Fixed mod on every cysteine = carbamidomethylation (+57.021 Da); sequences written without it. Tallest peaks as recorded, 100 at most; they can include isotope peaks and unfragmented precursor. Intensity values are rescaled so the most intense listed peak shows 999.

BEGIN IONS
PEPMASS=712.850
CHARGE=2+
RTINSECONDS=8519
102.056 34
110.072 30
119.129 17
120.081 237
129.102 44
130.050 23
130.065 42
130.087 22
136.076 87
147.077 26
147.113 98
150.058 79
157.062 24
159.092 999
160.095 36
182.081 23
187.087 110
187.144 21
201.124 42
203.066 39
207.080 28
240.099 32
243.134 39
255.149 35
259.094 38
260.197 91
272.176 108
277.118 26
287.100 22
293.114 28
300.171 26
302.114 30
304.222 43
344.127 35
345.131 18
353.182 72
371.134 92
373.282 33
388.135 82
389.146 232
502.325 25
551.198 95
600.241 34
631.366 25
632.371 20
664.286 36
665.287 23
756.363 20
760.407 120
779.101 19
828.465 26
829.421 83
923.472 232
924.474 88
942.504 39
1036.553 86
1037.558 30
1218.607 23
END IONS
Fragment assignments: [(147.113, "y1"), (260.197, "y2"), (373.282, "y3"), (502.325, "y4"), (631.366, "y5"), (760.407, "y6"), (923.472, "y7"), (1036.553, "y8"), (203.066, "b2"), (389.146, "b3"), (129.102, "y1-H2O"), (130.087, "y1-NH3"), (371.134, "b3-H2O"), (243.134, "internal-EI"), (259.094, "internal-EE"), (272.176, "internal-WL-CO"), (293.114, "internal-YE"), (300.171, "internal-WL"), (302.114, "internal-DW"), (388.135, "internal-EEE"), (551.198, "internal-YEEE"), (102.056, "imm. E"), (136.076, "imm. Y"), (159.092, "imm. W"), (160.095, "imm. W iso1"), (632.371, "y5 iso1"), (924.474, "y7 iso1"), (1037.558, "y8 iso1")]
Top candidate: SDWLYEEEILK
P(correct): 0.99
Mods: none | Formula: C66H97N13O22 | Theoretical neutral mass: 1423.6871 Da | Bonds covered: 9 of 10 | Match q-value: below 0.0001 | Source protein: A-type potassium channel modulatory protein DPP6 (DPP6, P42658) | Organism: Homo sapiens | Neutral mass: 1423.685 Da | Termini: one end was not made by the enzyme | Residues whose order the peaks leave open: S1-D2

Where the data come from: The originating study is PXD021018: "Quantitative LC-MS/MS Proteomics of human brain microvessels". Taxonomy: Homo sapiens. Sample details: material: brain microvessels; extract: tryptic peptides (FASP). Protease: trypsin. The fragmentation method was HCD, and the measurements were made on Q Exactive HF.